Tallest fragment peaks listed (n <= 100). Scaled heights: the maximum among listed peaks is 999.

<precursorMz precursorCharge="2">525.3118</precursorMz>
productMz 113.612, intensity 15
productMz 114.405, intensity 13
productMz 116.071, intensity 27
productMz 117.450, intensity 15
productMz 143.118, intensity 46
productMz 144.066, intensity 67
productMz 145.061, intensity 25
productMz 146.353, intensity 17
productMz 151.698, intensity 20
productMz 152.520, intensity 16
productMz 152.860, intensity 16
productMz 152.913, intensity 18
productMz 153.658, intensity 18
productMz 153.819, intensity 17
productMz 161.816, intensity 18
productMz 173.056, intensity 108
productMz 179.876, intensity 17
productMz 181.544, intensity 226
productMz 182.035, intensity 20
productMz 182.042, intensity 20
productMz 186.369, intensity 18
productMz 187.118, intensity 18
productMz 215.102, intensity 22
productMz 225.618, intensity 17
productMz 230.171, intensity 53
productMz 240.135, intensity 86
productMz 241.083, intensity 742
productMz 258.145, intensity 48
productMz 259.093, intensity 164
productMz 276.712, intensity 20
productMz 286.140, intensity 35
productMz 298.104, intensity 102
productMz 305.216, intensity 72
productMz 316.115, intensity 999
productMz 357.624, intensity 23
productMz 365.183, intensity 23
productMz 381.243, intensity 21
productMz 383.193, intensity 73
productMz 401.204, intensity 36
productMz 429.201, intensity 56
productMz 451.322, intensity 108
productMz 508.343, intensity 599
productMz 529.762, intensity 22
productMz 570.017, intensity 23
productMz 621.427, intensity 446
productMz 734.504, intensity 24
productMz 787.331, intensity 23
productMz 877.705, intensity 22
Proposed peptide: (+42.01)-TDGILGK(+304.21)
Reliability: about even
Other possibilities: (+42.01)-TDGIIGK(+304.21), about even
Precursor neutral mass: 1048.609 Da
Peak labels for the first candidate: 316.12 [b_3]; 241.08 [b_2-H2O]; 508.34 [y_2]; 621.43 [y_3]; 259.09 [b_2]; 451.32 [y_1]; 173.06 [int. DG]; 298.10 [b_3-H2O]; 305.22 [whole tag]; 144.07 [b_1]; 429.20 [b_4]; 401.20 [a_4]; 286.14 [int. DGI]; 116.07 [a_1]; 145.06 [int. DG-CO]; 734.50 [y_4]

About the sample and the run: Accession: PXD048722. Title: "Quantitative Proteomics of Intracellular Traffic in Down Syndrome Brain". Source organism: Mus musculus. Cortex synaptic (Triton-insoluble) fraction; urea/thiourea extraction, barocycler trypsin digestion, TMTpro 16plex labelling, high-pH reversed-phase fractionation with concatenation; nanoLC C18 on Orbitrap Eclipse with FAIMS (CV -45/-60/-75), HCD MS2. Recorded for this sample: strain: Ts65Dn x B6C3F1 offspring; material: cerebral cortex synaptic fraction; extract: Triton-insoluble synaptic fraction. Proteins were subjected to digestion with trypsin.